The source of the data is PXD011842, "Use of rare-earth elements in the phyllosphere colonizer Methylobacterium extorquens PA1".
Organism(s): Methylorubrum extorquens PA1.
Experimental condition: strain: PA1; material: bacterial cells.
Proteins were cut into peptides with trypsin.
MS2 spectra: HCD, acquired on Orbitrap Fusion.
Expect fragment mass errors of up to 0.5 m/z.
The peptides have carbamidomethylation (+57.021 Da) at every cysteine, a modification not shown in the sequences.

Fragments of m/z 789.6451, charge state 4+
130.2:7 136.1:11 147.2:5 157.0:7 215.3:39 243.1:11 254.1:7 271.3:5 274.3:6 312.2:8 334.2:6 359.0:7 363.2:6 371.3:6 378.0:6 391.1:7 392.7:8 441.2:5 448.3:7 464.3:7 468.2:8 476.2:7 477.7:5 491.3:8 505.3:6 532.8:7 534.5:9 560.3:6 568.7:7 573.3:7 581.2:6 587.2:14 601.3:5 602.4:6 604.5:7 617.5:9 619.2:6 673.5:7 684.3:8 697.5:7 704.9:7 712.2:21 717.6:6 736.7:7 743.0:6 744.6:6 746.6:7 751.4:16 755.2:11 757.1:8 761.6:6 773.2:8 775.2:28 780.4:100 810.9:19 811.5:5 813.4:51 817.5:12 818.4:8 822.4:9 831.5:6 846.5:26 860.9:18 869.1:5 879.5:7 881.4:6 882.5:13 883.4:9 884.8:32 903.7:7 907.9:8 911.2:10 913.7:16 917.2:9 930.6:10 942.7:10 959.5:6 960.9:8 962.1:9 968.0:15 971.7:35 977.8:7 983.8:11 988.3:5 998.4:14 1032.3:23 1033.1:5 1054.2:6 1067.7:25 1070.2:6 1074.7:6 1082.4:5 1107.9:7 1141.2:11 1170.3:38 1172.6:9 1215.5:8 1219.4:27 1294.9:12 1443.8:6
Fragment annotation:
  215.3 a2
  243.1 b2
  312.2 b3-H2O
  464.3 y4
  534.5 y9^2
  619.2 b6
  780.4 y21^3 or b22^3
  813.4 y22^3
  817.5 y7 or b8
  860.9 y15^2
  882.5 b17^2
  884.8 y24^3
  930.6 y8
  968.0 y17^2
  971.7 y27^3
  1067.7 y9
  1170.3 y21^2 or b22^2
Putative peptide: EISSSDVVGFAEITGDRN(deam)PIHLSEHFAAR - 65%; else EISSSDVVGFAEITGDRNPIHLSEHFAAR with an M+1 precursor - 20%; else anything else - 15%
Protein's organism: Methylorubrum extorquens
Neutral mass: 3154.551 Da